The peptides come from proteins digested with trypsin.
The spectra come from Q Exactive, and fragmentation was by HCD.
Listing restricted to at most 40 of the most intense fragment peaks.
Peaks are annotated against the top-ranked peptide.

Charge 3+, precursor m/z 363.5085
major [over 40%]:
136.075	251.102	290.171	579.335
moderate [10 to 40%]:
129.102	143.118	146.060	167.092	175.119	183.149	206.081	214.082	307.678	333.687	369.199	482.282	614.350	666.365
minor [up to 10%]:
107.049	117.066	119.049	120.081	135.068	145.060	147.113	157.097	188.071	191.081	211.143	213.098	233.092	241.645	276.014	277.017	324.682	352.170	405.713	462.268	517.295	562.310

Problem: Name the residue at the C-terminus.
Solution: Arginine, i.e. R.

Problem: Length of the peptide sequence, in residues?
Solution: 9 amino acid residues.

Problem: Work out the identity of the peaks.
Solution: 175.119 [y1], 369.199 [y2], 482.282 [y3], 241.645 [y3++], 579.335 [y4], 290.171 [y4++], 666.365 [y5], 333.687 [y5++], 405.713 [y7++], 352.170 [y2-NH3], 562.310 [y4-NH3], 324.682 [y5-H2O++], 251.102 [a2], 117.066 [internal GS-CO], 145.060 [internal GS], 183.149 [internal PL-CO], 211.143 [internal PL], 136.075 [immonium Y]

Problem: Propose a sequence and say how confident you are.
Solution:
* DYGSSPLH[Carbamidomethyl]R (90%)

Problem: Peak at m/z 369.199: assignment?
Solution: That's y2 at m/z 369.199, in other words the last 2 residues (HR), charge 1+.